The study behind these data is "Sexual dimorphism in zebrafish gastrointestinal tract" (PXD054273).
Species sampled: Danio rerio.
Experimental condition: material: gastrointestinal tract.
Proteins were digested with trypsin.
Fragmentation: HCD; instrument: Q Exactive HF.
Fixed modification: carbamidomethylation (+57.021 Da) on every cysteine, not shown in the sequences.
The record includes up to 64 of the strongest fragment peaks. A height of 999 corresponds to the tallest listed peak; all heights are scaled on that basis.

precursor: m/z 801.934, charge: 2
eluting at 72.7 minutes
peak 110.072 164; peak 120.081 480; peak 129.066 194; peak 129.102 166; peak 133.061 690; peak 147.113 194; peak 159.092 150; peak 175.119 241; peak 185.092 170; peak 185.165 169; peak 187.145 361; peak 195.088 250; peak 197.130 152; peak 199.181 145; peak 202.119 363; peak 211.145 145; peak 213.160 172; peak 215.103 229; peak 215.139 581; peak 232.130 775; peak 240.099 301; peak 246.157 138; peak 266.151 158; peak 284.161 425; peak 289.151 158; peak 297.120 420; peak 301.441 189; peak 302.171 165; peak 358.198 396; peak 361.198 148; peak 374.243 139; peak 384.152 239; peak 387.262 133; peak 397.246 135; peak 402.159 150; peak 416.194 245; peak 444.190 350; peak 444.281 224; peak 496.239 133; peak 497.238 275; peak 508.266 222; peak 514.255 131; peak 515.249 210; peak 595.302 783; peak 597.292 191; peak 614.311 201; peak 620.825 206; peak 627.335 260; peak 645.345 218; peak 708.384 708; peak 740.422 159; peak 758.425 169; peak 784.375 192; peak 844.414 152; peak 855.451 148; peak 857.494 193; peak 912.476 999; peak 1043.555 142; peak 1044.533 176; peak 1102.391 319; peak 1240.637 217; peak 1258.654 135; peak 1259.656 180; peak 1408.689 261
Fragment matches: 133.061 is y1, 232.130 is y2, 215.139 is b2, 302.171 is b3, 645.345 is b6, 758.425 is b7, 857.494 is b8, 1043.555 is b10, 1258.654 is b12, 215.103 is y2-NH3, 614.311 is y6-NH3, 197.130 is b2-H2O, 284.161 is b3-H2O, 397.246 is b4-H2O, 627.335 is b6-H2O, 740.422 is b7-H2O, 1240.637 is b12-H2O, 187.145 is a2, 402.159 is DANT internal, 1259.656 is b12 isotope
Ranked matches:
* ITSITELVDANTLVN (0.99)
Mods: none; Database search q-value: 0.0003; Source protein: Fatty acid binding protein 1-B.1 (fabp1b.1, Q4VBT1); Residues the ladder does not order: I1-T2, I4-E6, D9-A10, N11-T12